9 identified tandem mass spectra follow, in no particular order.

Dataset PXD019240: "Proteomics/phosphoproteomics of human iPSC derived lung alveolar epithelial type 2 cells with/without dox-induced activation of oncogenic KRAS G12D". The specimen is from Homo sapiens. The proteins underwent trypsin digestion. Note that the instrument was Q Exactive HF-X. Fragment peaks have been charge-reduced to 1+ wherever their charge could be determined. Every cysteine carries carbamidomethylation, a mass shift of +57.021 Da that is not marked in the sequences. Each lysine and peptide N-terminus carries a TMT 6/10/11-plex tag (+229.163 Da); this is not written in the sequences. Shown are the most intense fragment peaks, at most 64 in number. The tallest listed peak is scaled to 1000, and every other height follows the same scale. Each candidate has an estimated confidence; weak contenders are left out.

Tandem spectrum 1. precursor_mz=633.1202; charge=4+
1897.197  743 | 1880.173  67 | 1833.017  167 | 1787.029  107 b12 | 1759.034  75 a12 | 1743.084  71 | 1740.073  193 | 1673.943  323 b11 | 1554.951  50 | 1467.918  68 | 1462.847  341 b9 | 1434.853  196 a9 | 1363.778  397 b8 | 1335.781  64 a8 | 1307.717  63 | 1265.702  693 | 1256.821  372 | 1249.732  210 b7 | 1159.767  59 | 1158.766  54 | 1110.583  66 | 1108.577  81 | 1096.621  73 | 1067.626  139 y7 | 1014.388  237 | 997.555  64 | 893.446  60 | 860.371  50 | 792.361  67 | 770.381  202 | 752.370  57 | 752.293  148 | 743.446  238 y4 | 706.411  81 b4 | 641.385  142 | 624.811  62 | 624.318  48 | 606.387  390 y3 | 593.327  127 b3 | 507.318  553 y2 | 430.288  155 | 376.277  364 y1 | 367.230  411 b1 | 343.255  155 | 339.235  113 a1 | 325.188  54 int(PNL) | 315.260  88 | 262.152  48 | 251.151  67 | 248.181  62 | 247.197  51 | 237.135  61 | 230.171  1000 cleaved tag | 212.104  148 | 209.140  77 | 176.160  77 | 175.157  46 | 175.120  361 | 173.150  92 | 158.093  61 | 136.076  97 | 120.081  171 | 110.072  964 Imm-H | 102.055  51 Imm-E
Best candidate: HPELADKNVPNLHVMK
P(correct): 99%
Monoisotopic mass: 2528.4506 Da; Share of listed intensity explained: 52%

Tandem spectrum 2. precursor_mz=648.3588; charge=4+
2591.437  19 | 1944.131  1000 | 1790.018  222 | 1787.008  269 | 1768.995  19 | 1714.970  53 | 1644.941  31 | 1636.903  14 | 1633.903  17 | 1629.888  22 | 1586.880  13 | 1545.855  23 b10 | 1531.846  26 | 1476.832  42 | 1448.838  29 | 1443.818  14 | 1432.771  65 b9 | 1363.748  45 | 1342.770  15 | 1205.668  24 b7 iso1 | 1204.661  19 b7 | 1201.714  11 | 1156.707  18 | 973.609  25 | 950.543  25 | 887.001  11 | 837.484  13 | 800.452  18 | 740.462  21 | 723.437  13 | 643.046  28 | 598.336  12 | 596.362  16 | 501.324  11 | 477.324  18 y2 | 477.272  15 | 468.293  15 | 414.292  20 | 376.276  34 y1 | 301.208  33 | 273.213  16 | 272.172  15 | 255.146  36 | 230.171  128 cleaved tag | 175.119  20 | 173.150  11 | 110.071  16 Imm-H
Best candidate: TQASKDDLDLIASCHTK
P(correct): 90%
Monoisotopic mass: 2589.4041 Da; Share of listed intensity explained: 13%; Source protein: Rho GTPase-activating protein 19 (ARHGAP19, Q14CB8); Residues: 327-343

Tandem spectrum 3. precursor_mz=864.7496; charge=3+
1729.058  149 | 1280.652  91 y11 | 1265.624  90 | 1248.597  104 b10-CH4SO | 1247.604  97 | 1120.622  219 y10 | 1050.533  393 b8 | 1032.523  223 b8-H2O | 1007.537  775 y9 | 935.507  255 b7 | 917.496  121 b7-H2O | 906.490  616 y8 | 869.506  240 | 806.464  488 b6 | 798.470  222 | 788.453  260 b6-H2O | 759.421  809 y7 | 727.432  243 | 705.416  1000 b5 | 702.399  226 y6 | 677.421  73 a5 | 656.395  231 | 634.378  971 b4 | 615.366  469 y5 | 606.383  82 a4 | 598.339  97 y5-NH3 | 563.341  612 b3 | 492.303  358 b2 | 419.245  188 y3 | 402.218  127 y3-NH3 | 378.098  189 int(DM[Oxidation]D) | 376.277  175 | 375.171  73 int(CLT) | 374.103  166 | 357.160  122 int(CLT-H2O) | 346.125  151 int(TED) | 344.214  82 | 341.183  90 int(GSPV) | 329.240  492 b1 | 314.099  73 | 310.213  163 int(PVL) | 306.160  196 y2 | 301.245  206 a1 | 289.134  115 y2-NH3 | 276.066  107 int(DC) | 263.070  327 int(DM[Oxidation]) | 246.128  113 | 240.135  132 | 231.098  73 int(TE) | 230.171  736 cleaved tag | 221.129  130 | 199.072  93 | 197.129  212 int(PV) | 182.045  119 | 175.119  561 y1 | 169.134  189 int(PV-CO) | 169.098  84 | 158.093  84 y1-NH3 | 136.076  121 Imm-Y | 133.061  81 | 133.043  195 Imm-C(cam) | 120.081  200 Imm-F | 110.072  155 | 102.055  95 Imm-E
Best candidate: VYAAATEDM[Oxidation]DCLTFGSPVLMR
P(correct): 99%
Monoisotopic mass: 2591.2273 Da; Share of listed intensity explained: 83%; Source protein: Flap endonuclease 1 (FEN1, P39748); Residues: 172-192

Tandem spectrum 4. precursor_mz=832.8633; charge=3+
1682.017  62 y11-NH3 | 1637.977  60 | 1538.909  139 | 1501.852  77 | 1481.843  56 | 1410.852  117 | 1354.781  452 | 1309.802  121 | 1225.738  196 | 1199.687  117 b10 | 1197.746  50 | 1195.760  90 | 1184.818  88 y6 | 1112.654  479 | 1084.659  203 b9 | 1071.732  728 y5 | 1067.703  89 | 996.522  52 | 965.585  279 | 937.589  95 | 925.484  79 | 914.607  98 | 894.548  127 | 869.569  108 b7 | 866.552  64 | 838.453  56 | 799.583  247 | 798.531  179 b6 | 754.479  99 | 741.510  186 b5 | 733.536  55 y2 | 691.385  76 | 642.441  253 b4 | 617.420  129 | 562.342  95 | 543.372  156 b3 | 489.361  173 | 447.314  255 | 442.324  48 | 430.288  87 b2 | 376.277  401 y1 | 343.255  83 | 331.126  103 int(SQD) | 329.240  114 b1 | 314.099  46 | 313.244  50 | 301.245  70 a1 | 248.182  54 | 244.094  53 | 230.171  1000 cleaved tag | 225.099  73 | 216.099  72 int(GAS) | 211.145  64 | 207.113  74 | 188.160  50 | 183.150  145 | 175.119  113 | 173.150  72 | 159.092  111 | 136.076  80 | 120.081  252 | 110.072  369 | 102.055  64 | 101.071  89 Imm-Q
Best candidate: VTLVVGASQDIIPQLKK
P(correct): 99%
Monoisotopic mass: 2495.5659 Da; Share of listed intensity explained: 42%; Source protein: Catechol O-methyltransferase (COMT, P21964); Residues: 162-178

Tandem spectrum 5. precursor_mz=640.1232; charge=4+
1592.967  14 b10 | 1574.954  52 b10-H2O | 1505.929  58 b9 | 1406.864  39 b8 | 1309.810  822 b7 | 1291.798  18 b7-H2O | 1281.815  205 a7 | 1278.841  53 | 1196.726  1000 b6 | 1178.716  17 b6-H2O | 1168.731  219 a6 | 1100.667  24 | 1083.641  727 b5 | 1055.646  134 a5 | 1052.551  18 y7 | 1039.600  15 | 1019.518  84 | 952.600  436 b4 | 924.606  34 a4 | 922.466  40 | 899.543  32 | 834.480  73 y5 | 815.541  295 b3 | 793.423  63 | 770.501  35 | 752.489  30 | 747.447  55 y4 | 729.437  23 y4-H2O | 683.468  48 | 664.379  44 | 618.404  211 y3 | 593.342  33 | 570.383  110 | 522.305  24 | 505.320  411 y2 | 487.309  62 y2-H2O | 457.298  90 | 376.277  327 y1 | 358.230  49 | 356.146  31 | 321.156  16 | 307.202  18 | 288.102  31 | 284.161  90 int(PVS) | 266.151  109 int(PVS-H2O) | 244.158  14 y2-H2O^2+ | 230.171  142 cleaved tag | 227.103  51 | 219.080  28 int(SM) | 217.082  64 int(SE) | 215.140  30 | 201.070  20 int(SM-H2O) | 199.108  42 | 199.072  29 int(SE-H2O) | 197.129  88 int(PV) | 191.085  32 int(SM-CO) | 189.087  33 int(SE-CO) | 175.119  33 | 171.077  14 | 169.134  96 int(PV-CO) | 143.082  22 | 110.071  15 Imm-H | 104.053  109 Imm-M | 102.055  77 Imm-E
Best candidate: LKDHMLIPVSMSELEK
P(correct): 99%
Monoisotopic mass: 2556.4628 Da; Share of listed intensity explained: 85%; Source protein: N(G),N(G)-dimethylarginine dimethylaminohydrolase 1 (DDAH1, O94760); Residues: 252-267

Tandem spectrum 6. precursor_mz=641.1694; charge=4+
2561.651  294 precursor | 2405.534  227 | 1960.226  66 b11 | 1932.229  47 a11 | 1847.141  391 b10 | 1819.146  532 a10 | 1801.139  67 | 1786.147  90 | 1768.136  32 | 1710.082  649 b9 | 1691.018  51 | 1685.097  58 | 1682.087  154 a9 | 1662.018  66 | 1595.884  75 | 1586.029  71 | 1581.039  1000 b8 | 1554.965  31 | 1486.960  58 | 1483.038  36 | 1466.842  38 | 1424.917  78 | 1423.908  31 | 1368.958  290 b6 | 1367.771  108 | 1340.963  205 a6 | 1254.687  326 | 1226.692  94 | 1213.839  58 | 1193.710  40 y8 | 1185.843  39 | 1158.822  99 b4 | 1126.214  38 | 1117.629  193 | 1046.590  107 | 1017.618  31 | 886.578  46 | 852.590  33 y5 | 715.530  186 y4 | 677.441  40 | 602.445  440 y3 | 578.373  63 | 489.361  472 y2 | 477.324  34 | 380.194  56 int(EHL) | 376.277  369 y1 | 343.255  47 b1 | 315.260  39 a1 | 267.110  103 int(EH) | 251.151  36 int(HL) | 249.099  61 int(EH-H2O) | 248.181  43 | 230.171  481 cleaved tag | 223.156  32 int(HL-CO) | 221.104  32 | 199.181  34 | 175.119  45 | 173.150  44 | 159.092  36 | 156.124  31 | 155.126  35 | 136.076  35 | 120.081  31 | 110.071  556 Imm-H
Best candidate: ITKKPIPDEHLILK
P(correct): 99%
Monoisotopic mass: 2560.6492 Da; Share of listed intensity explained: 72%; Source protein: Protein transport protein Sec31A (SEC31A, O94979); Residues: 1107-1120

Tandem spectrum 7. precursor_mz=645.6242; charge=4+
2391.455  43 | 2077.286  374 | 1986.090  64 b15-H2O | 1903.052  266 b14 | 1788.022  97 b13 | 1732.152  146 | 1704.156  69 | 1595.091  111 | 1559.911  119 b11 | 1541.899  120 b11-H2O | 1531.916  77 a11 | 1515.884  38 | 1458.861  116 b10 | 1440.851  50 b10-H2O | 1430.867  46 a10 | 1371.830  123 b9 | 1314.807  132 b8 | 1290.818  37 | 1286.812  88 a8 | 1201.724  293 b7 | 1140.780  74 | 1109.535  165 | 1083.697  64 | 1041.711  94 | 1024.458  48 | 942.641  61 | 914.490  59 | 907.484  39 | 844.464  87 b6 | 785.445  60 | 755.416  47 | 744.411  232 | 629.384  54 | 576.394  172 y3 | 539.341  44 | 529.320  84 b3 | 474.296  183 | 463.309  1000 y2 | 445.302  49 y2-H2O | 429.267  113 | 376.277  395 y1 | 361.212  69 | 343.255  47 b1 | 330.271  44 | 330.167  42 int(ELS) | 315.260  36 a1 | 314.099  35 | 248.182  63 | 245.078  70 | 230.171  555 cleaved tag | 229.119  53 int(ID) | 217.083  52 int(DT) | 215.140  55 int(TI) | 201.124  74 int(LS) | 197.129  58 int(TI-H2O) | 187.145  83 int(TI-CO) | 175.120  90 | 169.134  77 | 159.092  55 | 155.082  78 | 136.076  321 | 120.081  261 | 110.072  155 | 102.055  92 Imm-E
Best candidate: LGELSDKIGSTIDDTISK
P(correct): 99%
Monoisotopic mass: 2578.4674 Da; Share of listed intensity explained: 57%; Source protein: Clathrin interactor 1 (CLINT1, Q14677); Residues: 201-218

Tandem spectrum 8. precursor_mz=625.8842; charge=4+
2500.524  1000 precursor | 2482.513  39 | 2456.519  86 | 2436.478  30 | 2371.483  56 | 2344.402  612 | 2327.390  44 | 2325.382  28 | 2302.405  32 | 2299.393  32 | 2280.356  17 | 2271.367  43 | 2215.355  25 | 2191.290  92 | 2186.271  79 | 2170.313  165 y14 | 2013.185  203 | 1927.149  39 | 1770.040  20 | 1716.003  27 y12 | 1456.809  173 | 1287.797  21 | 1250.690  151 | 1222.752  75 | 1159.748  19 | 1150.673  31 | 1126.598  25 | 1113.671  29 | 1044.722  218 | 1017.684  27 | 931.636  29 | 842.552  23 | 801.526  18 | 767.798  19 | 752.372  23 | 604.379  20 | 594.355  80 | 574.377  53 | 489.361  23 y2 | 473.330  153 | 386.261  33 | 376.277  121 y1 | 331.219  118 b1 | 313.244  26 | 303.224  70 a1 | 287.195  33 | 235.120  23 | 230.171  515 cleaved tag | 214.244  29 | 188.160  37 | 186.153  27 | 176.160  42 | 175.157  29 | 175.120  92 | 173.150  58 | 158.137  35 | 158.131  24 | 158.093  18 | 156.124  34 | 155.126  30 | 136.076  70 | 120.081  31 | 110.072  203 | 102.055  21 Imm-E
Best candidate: TPKTPKGPSSVEDIK
P(correct): 90%
Monoisotopic mass: 2499.5084 Da; Share of listed intensity explained: 37%; Source protein: Nucleophosmin (NPM1, P06748); Residues: 234-248

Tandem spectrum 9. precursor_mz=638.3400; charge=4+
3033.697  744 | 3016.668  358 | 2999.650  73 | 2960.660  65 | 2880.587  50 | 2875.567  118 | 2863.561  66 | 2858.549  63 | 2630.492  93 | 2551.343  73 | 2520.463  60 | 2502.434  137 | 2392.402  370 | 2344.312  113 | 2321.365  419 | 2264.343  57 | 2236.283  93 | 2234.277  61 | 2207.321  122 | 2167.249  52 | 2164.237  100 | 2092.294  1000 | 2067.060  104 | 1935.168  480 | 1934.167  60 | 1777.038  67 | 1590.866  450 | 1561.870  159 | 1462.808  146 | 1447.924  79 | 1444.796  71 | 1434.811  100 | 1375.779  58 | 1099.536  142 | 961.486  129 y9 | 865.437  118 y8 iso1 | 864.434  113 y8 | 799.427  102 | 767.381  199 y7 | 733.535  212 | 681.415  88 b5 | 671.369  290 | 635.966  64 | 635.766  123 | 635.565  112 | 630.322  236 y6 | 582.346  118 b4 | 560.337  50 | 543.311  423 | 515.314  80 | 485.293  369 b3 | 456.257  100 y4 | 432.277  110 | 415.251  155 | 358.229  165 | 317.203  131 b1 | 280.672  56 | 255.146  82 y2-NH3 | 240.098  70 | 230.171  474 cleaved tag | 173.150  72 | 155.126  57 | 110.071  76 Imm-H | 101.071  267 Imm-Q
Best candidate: SPAPVQSPRPQSQPPHSSPSPR
P(correct): 90%
Monoisotopic mass: 2549.3302 Da; Share of listed intensity explained: 23%; Source protein: CREB-binding protein (CREBBP, Q92793); Residues: 2345-2366